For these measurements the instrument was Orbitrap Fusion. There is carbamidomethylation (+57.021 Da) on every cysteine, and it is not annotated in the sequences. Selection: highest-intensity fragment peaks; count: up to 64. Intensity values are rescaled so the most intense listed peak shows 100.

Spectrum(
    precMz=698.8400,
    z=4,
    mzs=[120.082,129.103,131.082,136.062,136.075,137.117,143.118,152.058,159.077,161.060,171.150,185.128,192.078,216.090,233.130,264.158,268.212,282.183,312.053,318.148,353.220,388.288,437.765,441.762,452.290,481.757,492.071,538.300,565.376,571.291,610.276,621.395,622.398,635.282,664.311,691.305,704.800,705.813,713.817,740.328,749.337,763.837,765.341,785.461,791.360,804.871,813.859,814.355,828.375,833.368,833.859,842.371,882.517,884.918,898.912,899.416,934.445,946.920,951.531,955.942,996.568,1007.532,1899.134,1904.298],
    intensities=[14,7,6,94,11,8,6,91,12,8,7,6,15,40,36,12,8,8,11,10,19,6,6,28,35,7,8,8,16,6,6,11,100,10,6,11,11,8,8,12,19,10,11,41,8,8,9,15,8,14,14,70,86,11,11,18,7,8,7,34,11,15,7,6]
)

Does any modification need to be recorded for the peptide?
Yes. Reportable: a heavy SILAC label on R29.

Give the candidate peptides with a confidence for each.
TGSGGPGNHPHGPDASAEGLNPYGLVAPR(+10)
Confidence: secure, 99%

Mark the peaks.
a2 (131.082) | imm(Y) (136.075) | b2 (159.077) | y1 (185.128) | y2 (282.183) | int. PYG (318.148) | y3 (353.220) | y8^2+ (441.762) | y4 (452.290) | y5 (565.376) | y6 (622.398) | b16^2+ (713.817) | b17-H2O^2+ (740.328) | b17^2+ (749.337) | b9 (765.341) | y7 (785.461) | b18^2+ (813.859) | b18^2+ iso1 (814.355) | b19-H2O^2+ (833.368) | b19-NH3^2+ (833.859) | b19^2+ (842.371) | y8 (882.517) | b20^2+ (898.912) | b20^2+ iso1 (899.416) | b21-H2O^2+ (946.920) | b21^2+ (955.942) | y9 (996.568)

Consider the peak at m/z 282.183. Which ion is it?
The signal at m/z 282.183 corresponds to y2, namely the last 2 residues (PR), charge 1+.

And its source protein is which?
Fermitin family homolog 3 (FERMT3, Q86UX7), residues 482 to 510.